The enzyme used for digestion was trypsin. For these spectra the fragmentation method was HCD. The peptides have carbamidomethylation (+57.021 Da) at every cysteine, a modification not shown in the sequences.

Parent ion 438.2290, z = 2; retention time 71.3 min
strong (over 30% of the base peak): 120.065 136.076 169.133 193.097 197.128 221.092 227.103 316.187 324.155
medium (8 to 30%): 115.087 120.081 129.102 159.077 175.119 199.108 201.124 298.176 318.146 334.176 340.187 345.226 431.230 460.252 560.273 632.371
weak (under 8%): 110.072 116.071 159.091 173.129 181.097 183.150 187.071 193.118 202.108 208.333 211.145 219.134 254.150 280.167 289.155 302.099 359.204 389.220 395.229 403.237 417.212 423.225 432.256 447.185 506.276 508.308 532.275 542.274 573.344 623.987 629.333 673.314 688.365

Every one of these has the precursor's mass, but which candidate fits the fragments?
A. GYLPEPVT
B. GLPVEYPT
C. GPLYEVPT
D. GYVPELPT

Answer: A
The number of matched b and y ions is 7 for A, 1 for B, 4 for C and 3 for D.

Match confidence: very high
Fragment matches: 120.065 [y1] | 219.134 [y2] | 316.187 [y3] | 221.092 [b2] | 334.176 [b3] | 431.230 [b4] | 560.273 [b5] | 201.124 [y2-H2O] | 298.176 [y3-H2O] | 193.097 [a2] | 403.237 [a4] | 532.275 [a5] | 169.133 [internal PV-CO] | 183.150 [internal LP-CO] | 197.128 [internal PV] | 199.108 [internal PE-CO] | 211.145 [internal LP] | 227.103 [internal PE] | 324.155 [internal PEP] | 340.187 [internal LPE] | 423.225 [internal PEPV] | 136.076 [Imm-Y]